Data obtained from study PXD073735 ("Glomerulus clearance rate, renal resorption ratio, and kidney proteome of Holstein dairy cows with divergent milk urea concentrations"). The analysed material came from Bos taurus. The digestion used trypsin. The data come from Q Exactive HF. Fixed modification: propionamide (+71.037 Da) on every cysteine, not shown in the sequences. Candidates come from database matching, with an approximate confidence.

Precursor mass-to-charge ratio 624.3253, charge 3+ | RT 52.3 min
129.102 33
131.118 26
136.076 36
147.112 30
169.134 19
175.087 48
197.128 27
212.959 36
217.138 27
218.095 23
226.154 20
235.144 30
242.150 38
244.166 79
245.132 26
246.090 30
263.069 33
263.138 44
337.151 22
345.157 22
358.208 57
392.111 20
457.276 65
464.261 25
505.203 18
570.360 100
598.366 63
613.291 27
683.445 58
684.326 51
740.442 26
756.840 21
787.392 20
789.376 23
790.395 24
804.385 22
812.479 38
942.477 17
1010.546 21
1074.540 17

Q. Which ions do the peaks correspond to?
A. y1-H2O 129.102 | y1 147.112 | y2-H2O 226.154 | b2 242.150 | y2 244.166 | int DM(+15.99) 263.069 | y3 358.208 | int DM(+15.99)E 392.111 | y4 457.276 | y5 570.360 | b5 613.291 | y6 683.445 | b6 684.326 | y7 812.479 | y9-CH4SO 1010.546 | y9 1074.540

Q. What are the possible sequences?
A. LQEQNAIDM(+15.99)EIIVNPK
Certainty: secure, 99%
Runners-up: none close

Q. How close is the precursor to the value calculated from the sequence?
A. +1.8 ppm, based on a calculated m/z of 624.3241.

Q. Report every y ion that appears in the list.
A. y1, y2, y3, y4, y5, y6, y7 and y9.

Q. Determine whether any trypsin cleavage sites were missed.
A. No missed cleavages.